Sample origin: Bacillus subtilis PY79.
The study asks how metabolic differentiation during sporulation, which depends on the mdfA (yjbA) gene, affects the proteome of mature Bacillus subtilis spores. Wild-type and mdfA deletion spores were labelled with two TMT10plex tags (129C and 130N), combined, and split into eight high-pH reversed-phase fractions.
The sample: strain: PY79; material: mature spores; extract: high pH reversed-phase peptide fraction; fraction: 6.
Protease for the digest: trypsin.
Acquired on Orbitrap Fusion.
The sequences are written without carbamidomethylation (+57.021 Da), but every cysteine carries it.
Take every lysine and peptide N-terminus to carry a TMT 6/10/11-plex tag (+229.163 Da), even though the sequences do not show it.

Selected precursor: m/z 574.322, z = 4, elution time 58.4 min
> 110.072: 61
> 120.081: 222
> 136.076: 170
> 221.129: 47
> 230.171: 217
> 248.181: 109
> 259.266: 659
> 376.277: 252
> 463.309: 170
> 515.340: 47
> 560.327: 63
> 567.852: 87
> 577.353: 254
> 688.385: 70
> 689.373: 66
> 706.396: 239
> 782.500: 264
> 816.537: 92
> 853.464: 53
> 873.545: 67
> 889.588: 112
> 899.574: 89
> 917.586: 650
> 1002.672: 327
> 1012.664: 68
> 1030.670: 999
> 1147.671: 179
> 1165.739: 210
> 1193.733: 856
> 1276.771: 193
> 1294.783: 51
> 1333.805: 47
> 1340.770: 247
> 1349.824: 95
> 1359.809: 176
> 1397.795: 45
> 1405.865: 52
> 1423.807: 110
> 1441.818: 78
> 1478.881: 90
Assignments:
mz,ion
120.08,F immonium
136.08,Y immonium
230.17,cleaved tag
376.28,y1
463.31,y2
560.33,y3-NH3
577.35,y3
688.39,y4-H2O
689.37,y4-NH3
706.40,y4
816.54,b4
853.46,y5
889.59,a5
899.57,b5-H2O
917.59,b5
1002.67,a6
1012.66,b6-H2O
1030.67,b6
1165.74,a7
1193.73,b7
1276.77,b8-CH4SO
1340.77,b8
1423.81,b9-H2O
1441.82,b9
Proposed sequence: GKTATIYM(+15.99)TFENSK, confident
Chemical formula: C94[13C]12H171N20[15N]3O30S; Explained intensity: 74%; Bonds covered: 10 of 13; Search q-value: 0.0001; Taxon: Bacillus subtilis; Precursor neutral mass: 2293.259 Da; Residues the ladder does not order: G1-A4